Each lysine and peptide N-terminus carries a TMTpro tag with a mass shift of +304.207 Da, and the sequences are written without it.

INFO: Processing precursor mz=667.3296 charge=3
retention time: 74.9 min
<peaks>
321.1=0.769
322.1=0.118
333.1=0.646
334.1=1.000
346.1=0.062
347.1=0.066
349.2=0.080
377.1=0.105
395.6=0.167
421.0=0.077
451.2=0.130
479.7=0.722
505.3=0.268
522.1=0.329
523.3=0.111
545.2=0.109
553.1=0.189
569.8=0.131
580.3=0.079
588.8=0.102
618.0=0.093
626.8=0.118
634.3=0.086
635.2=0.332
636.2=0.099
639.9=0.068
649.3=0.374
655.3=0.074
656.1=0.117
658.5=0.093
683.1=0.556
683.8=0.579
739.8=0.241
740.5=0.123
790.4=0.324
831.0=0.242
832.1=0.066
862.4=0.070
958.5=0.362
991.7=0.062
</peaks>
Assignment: AGDM[Oxidation]ENAENILTVM[Oxidation]R
Confidence: fairly high
Chemical formula: C75[13C]7H139N21[15N]2O30S2; Monoisotopic mass: 1998.9675 Da; Precursor error: -0.3 ppm; Share of listed intensity explained: 32%; Bond coverage: 7 of 14
Matched peaks:
<peaks>
321.1=0.769 none
322.1=0.118 none
333.1=0.646 none
334.1=1.000 none
346.1=0.062 none
347.1=0.066 none
349.2=0.080 none
377.1=0.105 none
395.6=0.167 none
421.0=0.077 y3
451.2=0.130 none
479.7=0.722 none
505.3=0.268 b7++
522.1=0.329 y4
523.3=0.111 y4 13C
545.2=0.109 none
553.1=0.189 none
569.8=0.131 b8++
580.3=0.079 none
588.8=0.102 y10++
618.0=0.093 none
626.8=0.118 b9++
634.3=0.086 none
635.2=0.332 y5
636.2=0.099 y5 13C
639.9=0.068 none
649.3=0.374 none
655.3=0.074 none
656.1=0.117 none
658.5=0.093 none
683.1=0.556 b10++
683.8=0.579 none
739.8=0.241 b11++
740.5=0.123 none
790.4=0.324 b12++
831.0=0.242 b13-H2O++
832.1=0.066 none
862.4=0.070 y7
958.5=0.362 none
991.7=0.062 none
</peaks>

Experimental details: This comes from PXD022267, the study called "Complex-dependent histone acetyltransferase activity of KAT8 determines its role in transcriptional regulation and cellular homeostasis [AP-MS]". The biological material was derived from Homo sapiens. The sample: strain: THP-1; material: cells, anti-FLAG immunoprecipitate; treatment: anti-FLAG pull-down; mixed bait: parental, FLAG-KANSL2, FLAG-KANSL3, FLAG-KAT8. Enzymatic digestion was performed using trypsin. Fragment spectra were generated by CID and measured on Orbitrap Fusion Lumos. Fragment masses are of low resolution, good to about 0.5 m/z.